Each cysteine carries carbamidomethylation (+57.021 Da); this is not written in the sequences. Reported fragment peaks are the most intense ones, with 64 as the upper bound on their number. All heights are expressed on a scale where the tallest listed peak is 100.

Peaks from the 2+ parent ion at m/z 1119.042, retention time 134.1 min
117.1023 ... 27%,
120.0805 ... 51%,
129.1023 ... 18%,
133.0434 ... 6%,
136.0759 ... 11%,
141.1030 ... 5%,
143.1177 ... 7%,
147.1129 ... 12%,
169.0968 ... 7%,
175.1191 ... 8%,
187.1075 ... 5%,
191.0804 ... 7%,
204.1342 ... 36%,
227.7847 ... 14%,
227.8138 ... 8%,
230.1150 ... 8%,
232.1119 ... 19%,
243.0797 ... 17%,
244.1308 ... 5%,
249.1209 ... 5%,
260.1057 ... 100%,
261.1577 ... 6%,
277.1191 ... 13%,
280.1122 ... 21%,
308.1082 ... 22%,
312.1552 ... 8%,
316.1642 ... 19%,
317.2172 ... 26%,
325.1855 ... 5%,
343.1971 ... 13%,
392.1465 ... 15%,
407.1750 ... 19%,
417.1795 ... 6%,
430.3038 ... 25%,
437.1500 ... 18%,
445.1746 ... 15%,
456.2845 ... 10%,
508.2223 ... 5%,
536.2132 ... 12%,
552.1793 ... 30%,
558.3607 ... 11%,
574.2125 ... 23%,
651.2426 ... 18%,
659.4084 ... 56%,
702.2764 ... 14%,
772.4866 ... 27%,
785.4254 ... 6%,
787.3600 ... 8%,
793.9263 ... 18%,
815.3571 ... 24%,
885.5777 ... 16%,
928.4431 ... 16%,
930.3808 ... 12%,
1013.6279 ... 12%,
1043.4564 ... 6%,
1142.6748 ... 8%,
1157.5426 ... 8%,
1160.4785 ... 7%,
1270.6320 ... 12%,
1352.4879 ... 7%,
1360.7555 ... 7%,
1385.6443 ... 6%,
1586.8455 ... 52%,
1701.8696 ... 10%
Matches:
1) VCFEDPEW(+31.99)EQLITQLLGK - 0.90
Species: Mus musculus | Precursor neutral mass: 2236.069 Da | Order not shown by the fragments: V1-C2, P6-E7
Peak identities: 120.0805 imm. F | 129.1023 y1-H2O | 133.0434 imm. C(cam) | 147.1129 y1 | 187.1075 y2-NH3 | 204.1342 y2 | 230.1150 int. TQ | 232.1119 a2 | 249.1209 int. FE-CO | 260.1057 b2 | 277.1191 int. FE | 280.1122 int. CF-CO | 308.1082 int. CF | 317.2172 y3 | 325.1855 int. ITQ-H2O | 343.1971 int. ITQ | 392.1465 int. FED | 407.1750 b3 | 430.3038 y4 | 437.1500 int. CFE | 445.1746 int. PEW(+31.99) | 456.2845 int. QLIT | 508.2223 a4 | 536.2132 b4 | 552.1793 int. CFED | 558.3607 y5 | 574.2125 int. PEW(+31.99)E | 651.2426 b5 | 659.4084 y6 | 702.2764 int. PEW(+31.99)EQ | 772.4866 y7 | 793.9263 y13^2 | 815.3571 int. PEW(+31.99)EQL | 885.5777 y8 | 1013.6279 y9 | 1142.6748 y10 | 1360.7555 y11 | 1586.8455 y13 | 1701.8696 y14

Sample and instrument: Sample from Mus musculus. Peptides were generated by digestion with trypsin. Tandem mass spectra were obtained on Orbitrap Exploris 480 by means of HCD fragmentation.